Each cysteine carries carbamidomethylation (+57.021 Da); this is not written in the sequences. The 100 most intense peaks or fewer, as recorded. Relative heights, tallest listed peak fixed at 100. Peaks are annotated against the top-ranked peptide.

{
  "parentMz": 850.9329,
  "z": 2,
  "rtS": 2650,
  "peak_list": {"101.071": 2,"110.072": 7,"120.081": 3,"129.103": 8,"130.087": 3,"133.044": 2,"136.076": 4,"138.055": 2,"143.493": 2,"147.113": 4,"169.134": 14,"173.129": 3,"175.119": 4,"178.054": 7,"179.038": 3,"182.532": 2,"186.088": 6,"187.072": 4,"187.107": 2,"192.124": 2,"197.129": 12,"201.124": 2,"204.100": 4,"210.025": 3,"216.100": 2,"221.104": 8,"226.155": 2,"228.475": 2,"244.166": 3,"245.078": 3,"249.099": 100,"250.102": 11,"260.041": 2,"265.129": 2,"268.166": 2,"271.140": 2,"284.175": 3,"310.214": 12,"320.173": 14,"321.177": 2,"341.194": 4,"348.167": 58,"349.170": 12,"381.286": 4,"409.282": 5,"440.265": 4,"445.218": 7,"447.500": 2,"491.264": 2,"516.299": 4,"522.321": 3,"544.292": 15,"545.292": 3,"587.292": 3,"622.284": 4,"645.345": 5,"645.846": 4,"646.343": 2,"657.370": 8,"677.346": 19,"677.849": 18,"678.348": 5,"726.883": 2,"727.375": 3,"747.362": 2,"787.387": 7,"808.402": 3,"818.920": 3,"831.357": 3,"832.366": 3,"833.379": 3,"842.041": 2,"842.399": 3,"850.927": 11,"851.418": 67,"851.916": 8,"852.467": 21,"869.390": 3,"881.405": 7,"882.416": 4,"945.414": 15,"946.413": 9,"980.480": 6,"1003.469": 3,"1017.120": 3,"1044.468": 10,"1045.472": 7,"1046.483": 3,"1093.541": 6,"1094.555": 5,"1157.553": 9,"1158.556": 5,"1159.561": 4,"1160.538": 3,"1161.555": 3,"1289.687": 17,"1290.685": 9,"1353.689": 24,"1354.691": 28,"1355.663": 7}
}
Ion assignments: 147.113 y1, 284.175 y2, 341.194 y3, 440.265 y4, 587.292 y5, 831.357 y7, 945.414 y8, 1044.468 y9, 1157.553 y10, 1353.689 y12, 677.346 y12 2+, 726.883 y13 2+, 249.099 b2, 348.167 b3, 445.218 b4, 544.292 b5, 657.370 b6, 129.103 y1-H2O, 130.087 y1-NH3, 980.480 y9-CH4SO, 1289.687 y12-CH4SO, 645.345 y12-CH4SO 2+, 491.264 b9-H2O 2+, 622.284 b11-H2O 2+, 221.104 a2, 320.173 a3, 842.399 p-NH3 2+, 850.927 p 2+, 169.134 internal-VP-CO, 197.129 internal-VP, 245.078 internal-ED, 310.214 internal-PVL, 409.282 internal-VPVL, 101.071 imm(Q), 110.072 imm(H), 250.102 b2 13C, 321.177 a3 13C, 349.170 b3 13C, 545.292 b5 13C, 645.846 y12-CH4SO 2+ 13C, 646.343 y12-CH4SO 2+ 13C2, 677.849 y12 2+ 13C, 678.348 y12 2+ 13C2, 832.366 y7 13C, 946.413 y8 13C, 1045.472 y9 13C, 1046.483 y9 13C2, 1158.556 y10 13C, 1159.561 y10 13C2, 1290.685 y12-CH4SO 13C, 1354.691 y12 13C
Candidates:
#1 (pyro)-QHVPVLVNEDM(ox)VGHK | very strong
Elemental formula: C74H117N21O23S; Theoretical neutral mass: 1699.8352 Da; Share of listed intensity explained: 69%; Observed mass: 1699.851 Da

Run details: Protease for the digest: trypsin. The instrument in this experiment was Q Exactive; ions were fragmented by HCD.